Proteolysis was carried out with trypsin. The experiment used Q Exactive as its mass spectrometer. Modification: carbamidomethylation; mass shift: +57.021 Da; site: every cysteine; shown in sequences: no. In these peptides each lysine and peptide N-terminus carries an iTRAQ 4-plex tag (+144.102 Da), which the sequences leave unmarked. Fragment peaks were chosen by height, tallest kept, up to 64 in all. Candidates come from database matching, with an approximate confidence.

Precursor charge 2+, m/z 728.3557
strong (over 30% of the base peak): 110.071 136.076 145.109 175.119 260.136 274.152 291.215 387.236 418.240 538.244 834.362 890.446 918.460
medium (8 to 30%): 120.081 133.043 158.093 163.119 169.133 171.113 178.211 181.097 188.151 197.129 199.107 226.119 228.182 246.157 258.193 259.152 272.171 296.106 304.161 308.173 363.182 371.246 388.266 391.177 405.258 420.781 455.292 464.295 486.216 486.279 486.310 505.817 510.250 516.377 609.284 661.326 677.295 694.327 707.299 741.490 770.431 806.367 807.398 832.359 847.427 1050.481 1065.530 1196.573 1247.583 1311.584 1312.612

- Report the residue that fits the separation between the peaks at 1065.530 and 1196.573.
  Here the gap is 131.043, a match for methionine (M) with its residue mass of 131.040.

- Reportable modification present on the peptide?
  No modifications to list.

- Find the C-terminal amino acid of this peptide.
  It is arginine (R).

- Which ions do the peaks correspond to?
  120.081 → F immonium
145.109 → whole tag
158.093 → y1-NH3
175.119 → y1
260.136 → b1
363.182 → a2
391.177 → b2
418.240 → y4
510.250 → a3
538.244 → b3
609.284 → b4
661.326 → y7
847.427 → y9
918.460 → y10
1065.530 → y11
1196.573 → y12

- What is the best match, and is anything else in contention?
    DMFASVGADGSVR (99%)

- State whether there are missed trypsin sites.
  None.

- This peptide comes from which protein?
  DDB1- and CUL4-associated factor 7 (Dcaf7, P61963), residues 190 to 202.